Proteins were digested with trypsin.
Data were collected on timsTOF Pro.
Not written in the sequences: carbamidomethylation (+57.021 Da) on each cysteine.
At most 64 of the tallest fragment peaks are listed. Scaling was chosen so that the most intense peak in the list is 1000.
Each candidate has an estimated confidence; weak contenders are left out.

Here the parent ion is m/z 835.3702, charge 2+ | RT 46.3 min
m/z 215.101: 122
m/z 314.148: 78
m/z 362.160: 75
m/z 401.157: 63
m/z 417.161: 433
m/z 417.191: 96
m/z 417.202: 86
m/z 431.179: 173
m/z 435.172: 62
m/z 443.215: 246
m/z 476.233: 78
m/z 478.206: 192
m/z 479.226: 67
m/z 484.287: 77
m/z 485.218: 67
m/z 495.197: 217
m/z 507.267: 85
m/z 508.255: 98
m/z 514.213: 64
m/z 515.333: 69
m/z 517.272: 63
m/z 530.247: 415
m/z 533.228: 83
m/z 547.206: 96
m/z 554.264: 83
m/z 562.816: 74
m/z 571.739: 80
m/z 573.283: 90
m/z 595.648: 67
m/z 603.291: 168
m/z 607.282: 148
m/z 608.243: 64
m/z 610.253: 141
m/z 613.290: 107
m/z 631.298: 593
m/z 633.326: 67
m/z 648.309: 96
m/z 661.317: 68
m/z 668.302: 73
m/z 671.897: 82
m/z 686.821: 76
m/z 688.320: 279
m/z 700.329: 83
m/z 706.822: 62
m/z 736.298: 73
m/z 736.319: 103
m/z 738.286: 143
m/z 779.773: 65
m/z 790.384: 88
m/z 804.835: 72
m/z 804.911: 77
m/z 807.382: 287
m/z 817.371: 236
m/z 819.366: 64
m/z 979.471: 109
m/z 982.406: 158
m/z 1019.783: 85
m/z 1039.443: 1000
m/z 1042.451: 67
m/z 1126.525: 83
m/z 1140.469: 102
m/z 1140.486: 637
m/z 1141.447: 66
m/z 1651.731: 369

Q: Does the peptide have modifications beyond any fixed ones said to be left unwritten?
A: No, none to report.

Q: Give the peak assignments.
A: 478.206 -> y(4) | 738.286 -> y(6) +EM | 982.406 -> y(8) +FP | 1039.443 -> y(9) +G | 1140.486 -> y(10) +T | 215.101 -> b(2) +DV | 417.161 -> b(4) +SD | 530.247 -> b(5) +L | 631.298 -> b(6) +T | 688.320 -> b(7) +G | 613.290 -> b(6)-H2O | 817.371 -> b(8)-H2O

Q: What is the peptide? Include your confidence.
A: DVSDLTGFPEMMDGR (prob. 0.90)

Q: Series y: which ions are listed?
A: y4, y6, y8, y9 and y10.

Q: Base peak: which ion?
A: Peak m/z 1039.443 -> y(9): the last 9 residues (GFPEMMDGR), charge 1+.